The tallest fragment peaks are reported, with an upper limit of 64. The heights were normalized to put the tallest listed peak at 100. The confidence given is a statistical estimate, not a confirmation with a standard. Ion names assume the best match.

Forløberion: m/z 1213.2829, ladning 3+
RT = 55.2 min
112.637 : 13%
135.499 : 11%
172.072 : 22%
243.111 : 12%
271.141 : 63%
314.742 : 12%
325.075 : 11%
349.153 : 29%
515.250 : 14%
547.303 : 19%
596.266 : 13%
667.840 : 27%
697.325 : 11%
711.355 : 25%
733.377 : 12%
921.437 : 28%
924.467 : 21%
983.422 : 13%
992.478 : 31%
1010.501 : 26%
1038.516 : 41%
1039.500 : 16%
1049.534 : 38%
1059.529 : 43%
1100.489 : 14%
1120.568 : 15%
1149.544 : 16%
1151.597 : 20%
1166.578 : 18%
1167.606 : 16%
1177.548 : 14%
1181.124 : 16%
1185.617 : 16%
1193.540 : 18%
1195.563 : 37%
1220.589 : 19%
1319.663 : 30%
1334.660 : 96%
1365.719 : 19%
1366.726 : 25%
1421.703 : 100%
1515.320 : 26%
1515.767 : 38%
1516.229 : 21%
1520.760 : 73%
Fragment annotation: y4 at 547.303, y5 +W at 733.377, y8 +TGF at 1038.516, y10 +GA at 1166.578, y12 +PA at 1334.660, y12^2 at 667.840, y13 +S at 1421.703, y13^2 at 711.355, y14 +V at 1520.760, b2 +NG at 172.072, b3 +V at 271.141, b10 at 1149.544, b11 +A at 1220.589, b12 +V at 1319.663, b20^2 at 1059.529, int QN at 243.111
Rank 1: NGVPDDFKYLAVAESGLQNVVSPAGATGFWQIMR (90%)
Elemental formula: C164H249N43O49S
Matched intensity: 51%
Backbone bonds with an ion: 12 of 33
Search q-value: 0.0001
Protein's organism: Cellulophaga lytica
Order not fixed by the main ion series: N1-G2, P4-L10, A13-V20, P23-A24, G25-A26, T27-F29, Q31-R34

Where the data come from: Species listed for the study: Cellulophaga lytica and Pseudosulfitobacter pseudonitzschiae. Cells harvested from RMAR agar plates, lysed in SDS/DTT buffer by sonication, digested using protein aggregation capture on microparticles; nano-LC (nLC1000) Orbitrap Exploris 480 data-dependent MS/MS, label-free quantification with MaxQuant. Sample conditions: material: cells from agar colonies; medium: RMAR agar (1.2% agar). Digestion enzyme: trypsin. The fragmentation method was HCD, and the measurements were made on Orbitrap Exploris 480.